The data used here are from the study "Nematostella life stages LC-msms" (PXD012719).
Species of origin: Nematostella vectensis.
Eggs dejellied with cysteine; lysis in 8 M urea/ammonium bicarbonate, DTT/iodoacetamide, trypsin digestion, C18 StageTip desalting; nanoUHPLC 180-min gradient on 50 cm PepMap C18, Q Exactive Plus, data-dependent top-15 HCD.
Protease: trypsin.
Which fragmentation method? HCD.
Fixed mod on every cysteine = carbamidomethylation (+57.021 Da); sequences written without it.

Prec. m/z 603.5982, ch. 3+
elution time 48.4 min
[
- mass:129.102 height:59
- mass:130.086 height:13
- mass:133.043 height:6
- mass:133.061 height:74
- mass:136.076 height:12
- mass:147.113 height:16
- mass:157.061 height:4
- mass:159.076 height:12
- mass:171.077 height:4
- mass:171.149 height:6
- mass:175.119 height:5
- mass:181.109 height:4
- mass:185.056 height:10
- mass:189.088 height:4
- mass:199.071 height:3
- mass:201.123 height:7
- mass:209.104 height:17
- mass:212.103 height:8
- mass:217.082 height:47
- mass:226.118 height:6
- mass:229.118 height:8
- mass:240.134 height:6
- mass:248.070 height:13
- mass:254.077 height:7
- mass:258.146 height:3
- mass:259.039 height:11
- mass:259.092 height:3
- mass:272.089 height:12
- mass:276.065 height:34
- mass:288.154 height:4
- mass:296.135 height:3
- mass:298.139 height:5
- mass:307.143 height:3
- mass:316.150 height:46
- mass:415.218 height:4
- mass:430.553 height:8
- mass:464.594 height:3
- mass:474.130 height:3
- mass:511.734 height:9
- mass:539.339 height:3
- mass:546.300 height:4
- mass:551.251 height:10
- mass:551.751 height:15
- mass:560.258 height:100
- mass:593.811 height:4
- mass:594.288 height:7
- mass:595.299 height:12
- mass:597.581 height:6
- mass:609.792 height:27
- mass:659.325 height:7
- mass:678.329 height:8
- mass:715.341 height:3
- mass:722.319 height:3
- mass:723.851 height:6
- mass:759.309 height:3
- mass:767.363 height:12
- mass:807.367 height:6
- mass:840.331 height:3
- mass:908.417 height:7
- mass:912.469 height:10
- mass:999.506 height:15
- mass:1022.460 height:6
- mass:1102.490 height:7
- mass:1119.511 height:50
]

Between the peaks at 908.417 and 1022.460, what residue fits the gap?
The residue matching the gap of 114.043 is asparagine (N), residue mass 114.043.

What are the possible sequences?
DCSEVVPNTEKNCEK, confident, 99%

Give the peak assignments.
- y1-H2O, 129.102
- y1-NH3, 130.086
- Imm-C(cam), 133.043
- y1, 147.113
- SE-CO internal, 189.088
- SE-H2O internal, 199.071
- EV-CO internal, 201.123
- PN internal, 212.103
- SE internal, 217.082
- EV internal, 229.118
- a2, 248.070
- y2-H2O, 258.146
- b2, 276.065
- SEV-H2O internal, 298.139
- SEV internal, 316.150
- SEVV internal, 415.218
- b4-H2O, 474.130
- y8++, 511.734
- y9-H2O++, 551.251
- y9-NH3++, 551.751
- y9++, 560.258
- y10++, 609.792
- y11++, 659.325
- y5, 678.329
- y12-NH3++, 715.341
- y12++, 723.851
- y13++, 767.363
- y6, 807.367
- y7, 908.417
- y8, 1022.460
- y9-NH3, 1102.490
- y9, 1119.511